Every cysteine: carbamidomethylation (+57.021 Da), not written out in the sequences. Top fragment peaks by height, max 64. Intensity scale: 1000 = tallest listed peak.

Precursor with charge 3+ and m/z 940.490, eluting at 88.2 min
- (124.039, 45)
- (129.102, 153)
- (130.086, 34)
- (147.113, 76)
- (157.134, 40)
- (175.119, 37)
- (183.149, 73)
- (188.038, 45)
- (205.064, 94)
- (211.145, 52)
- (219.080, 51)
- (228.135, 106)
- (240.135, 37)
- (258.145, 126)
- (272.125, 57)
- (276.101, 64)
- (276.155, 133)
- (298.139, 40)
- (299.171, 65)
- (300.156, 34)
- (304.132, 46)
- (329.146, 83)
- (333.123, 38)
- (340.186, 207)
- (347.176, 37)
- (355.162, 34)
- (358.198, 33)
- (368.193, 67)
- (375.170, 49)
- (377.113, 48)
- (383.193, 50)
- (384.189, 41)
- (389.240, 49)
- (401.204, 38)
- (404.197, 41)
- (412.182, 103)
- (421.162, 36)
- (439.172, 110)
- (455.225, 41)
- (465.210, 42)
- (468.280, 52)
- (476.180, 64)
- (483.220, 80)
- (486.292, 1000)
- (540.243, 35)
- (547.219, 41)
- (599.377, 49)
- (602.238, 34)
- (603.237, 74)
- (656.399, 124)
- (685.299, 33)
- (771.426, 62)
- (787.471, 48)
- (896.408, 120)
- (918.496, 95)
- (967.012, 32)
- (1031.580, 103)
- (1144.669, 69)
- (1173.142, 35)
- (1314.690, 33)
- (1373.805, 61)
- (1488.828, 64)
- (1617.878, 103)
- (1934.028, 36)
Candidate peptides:
  GDVGM(ox)AGVAIDTVEDTKILFDGIPLEK [highly likely, 90%]
PTMs: oxidation on M5 | Monoisotopic mass: 2818.4310 Da | Matched intensity: 77% | Observed mass: 2818.448 Da
Peak annotations: 129.10 is y1-H2O, 130.09 is y1-NH3, 147.11 is y1, 183.15 is int IP-CO, 205.06 is int GM(ox), 211.15 is int IP, 219.08 is int M(ox)A, 228.14 is int AGV, 258.15 is y2-H2O, 272.13 is b3, 276.10 is int GM(ox)A, 276.16 is y2, 299.17 is int AGVA, 300.16 is int AID, 304.13 is int VGM(ox), 329.15 is b4, 333.12 is int GM(ox)AG, 340.19 is int PLE, 375.17 is int VGM(ox)A, 383.19 is int DGIP, 389.24 is y3, 401.20 is int AIDT, 412.18 is b5-CH4SO, 468.28 is y4-H2O, 476.18 is b5, 483.22 is b6-CH4SO, 486.29 is y4, 540.24 is b7-CH4SO, 547.22 is b6, 599.38 is y5, 656.40 is y6, 685.30 is b8-H2O, 771.43 is y7, 918.50 is y8, 967.01 is y17++, 1031.58 is y9, 1144.67 is y10, 1373.81 is y12, 1488.83 is y13, 1617.88 is y14

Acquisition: Organism(s): Homo sapiens. Conditions of this sample: clinical group: histologically normal; time: fetal; material: liver; extract: basic reversed-phase peptide fractionation; method: basic reversed-phase fractionation, LTQ Orbitrap Elite; fraction: 22. Cleaved with trypsin. Fragmentation method: HCD.